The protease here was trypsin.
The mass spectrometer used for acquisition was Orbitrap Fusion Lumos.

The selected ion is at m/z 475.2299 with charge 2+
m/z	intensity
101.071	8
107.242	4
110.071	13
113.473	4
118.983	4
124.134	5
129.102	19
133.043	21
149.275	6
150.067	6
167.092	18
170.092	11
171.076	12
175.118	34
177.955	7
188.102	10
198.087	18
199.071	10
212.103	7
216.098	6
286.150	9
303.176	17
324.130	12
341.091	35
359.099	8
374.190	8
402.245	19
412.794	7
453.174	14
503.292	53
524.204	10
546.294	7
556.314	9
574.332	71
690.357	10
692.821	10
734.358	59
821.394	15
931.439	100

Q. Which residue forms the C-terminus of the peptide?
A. It is arginine (R).

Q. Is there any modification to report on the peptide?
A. Yes: carbamidomethylation on C3.

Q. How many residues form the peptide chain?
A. Residue count: 8.

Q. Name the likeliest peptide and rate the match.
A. QSC[Carbamidomethyl]ATVQR
Estimated probability: 99%
Other contenders: none in contention

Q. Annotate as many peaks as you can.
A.
* 175.118 = y1 +R
* 303.176 = y2 +Q
* 402.245 = y3 +V
* 503.292 = y4 +T
* 574.332 = y5 +A
* 734.358 = y6 +C[Carbamidomethyl]
* 821.394 = y7 +S
* 216.098 = b2 +QS
* 286.150 = y2-NH3
* 556.314 = y5-H2O
* 198.087 = b2-H2O
* 199.071 = b2-NH3
* 359.099 = b3-NH3
* 101.071 = a1
* 188.102 = a2
* 133.043 = imm. C(cam)

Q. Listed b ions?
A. b2.

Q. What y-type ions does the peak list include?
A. y1, y2, y3, y4, y5, y6 and y7.

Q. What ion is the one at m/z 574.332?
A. m/z 574.332 = y5; the last 5 residues (ATVQR), charge 1+.

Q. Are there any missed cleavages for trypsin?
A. Count: 0.